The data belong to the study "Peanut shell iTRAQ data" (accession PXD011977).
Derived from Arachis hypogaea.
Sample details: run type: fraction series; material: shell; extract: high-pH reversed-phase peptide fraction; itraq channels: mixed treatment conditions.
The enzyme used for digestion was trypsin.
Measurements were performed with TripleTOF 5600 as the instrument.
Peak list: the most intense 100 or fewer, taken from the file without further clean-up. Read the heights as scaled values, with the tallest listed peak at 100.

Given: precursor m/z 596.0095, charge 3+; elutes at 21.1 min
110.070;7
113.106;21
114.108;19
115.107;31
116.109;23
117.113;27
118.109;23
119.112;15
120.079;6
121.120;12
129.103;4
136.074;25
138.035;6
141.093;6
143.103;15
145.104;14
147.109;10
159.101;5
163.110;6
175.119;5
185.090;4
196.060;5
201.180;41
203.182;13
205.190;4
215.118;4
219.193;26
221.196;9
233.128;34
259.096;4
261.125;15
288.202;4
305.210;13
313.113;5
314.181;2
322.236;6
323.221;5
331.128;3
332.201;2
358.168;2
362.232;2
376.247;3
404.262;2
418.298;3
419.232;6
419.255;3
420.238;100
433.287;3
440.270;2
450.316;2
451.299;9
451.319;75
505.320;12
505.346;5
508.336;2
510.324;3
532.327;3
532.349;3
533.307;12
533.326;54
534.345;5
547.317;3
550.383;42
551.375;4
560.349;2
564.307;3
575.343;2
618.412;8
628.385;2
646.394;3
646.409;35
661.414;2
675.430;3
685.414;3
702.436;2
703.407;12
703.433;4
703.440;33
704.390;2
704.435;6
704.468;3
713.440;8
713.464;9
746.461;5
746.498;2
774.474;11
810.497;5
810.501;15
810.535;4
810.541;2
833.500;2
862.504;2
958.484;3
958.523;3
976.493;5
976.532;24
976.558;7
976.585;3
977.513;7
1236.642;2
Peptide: [iTRAQ8plex]-DLLGASDPYVK[iTRAQ8plex], 0.99
Molecular formula: C67[13C]14H132N18[15N]2O24
Calculated monoisotopic mass: 1785.0134 Da
Error: -3.7 ppm
Share of listed intensity explained: 61%
Cleavages seen: 9 of 10
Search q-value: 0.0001
Neutral mass: 1785.007 Da
Matched peaks: y1 451.319, y2 550.383, y3 713.440, y4 810.501, b1 420.238, b2 533.326, b3 646.409, b4 703.433, b5 774.474, b7 976.532, b9 1236.642, y7-H2O^2 533.307, b3-H2O 628.385, b4-H2O 685.414, b7-H2O 958.523, a2 505.320, a3 618.412, int. PY-CO 233.128, int. PY 261.125, int. GASD 331.128, Y immonium 136.074, tag reporter 113.106, tag reporter 114.108, tag reporter 115.107, tag reporter 116.109, tag reporter 117.113, tag reporter 118.109, tag reporter 119.112, tag reporter 121.120